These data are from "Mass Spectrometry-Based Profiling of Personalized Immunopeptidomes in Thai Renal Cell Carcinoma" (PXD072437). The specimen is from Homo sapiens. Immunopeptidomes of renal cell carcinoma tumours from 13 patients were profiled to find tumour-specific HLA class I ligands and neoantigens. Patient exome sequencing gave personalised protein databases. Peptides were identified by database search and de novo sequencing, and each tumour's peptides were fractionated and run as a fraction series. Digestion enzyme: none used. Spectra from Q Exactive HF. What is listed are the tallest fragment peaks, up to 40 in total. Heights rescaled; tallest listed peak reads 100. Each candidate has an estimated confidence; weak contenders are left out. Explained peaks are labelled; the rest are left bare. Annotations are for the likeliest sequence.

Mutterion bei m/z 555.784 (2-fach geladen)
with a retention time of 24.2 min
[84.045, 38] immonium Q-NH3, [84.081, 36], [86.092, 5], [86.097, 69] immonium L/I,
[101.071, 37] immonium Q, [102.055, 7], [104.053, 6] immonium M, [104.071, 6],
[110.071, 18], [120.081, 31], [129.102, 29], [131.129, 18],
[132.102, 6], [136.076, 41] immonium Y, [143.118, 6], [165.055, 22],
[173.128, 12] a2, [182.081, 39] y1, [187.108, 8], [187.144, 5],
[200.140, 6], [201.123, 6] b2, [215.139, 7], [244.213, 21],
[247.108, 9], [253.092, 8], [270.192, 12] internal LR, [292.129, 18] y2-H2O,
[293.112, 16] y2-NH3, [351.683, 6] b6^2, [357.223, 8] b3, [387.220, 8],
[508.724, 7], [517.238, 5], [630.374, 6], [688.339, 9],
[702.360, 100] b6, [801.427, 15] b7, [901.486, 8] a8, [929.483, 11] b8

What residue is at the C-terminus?
Tyrosine (Y).

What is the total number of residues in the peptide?
It contains 9 residues.

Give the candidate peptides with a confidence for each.
* SLRVMDVQY (prob. 99%)

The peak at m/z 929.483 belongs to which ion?
m/z 929.483 corresponds to b8, i.e. the first 8 residues (SLRVMDVQ), charge 1+.

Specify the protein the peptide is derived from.
MHC class II transactivator (CIITA, P33076), residues 1073 to 1081.

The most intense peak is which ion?
m/z 702.360 = b6; the first 6 residues (SLRVMD), charge 1+.